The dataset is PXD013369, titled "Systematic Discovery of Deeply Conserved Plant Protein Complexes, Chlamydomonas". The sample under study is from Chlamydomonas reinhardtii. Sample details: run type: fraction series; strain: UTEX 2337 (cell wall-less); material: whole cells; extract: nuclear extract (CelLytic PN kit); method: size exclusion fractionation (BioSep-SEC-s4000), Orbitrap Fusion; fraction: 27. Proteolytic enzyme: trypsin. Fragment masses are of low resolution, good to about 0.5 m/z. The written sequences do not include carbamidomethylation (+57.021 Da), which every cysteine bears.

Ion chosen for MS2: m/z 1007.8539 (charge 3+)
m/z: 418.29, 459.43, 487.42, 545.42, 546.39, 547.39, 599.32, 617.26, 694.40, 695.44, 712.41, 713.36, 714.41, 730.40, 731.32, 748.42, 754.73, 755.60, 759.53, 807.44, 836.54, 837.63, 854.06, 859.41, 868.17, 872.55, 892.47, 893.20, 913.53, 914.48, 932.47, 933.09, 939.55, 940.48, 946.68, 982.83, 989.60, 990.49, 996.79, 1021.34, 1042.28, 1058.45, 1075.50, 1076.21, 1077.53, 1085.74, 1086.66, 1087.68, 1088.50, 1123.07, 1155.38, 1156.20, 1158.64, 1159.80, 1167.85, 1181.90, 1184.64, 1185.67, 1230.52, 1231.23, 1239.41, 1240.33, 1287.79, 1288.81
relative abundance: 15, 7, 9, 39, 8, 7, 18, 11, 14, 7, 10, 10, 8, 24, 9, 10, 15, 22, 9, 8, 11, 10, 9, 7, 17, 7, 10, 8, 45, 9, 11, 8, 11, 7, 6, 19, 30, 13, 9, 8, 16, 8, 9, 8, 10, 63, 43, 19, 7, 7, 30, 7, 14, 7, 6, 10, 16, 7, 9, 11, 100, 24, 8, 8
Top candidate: ANFSHRPERPLTAQEEASQLVDLSGIR
Assignment confidence: high
Close rivals: nothing close
Mods: none
Bond coverage: 8 of 26
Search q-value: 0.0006
Protein match: ubiquitinyl hydrolase 1 (CHLRE_07g336200v5, A0A2K3DKA3)
Species: Chlamydomonas reinhardtii
Order taken from the database: A1-R6, P7-E8, R9-E15, A17-Q19, L23-R27
Peak labels: b22 2+ = 1239.41, y5 = 545.42, y21 2+ = 1155.38, b13-H2O 2+ = 730.40, b15 2+ = 868.17, y19 2+ = 1042.28, y11 = 1158.64, b8 = 939.55, b16 2+ = 932.47, b9-H2O = 1077.53, b6 = 713.36, b21 2+ = 1181.90, y7 = 759.53, b19 2+ = 1075.50, y5 iso1 = 546.39, y12 = 1287.79, y12 iso1 = 1288.81, y8 = 872.55, y11 iso1 = 1159.80, b8 iso1 = 940.48, b20-H2O 2+ = 1123.07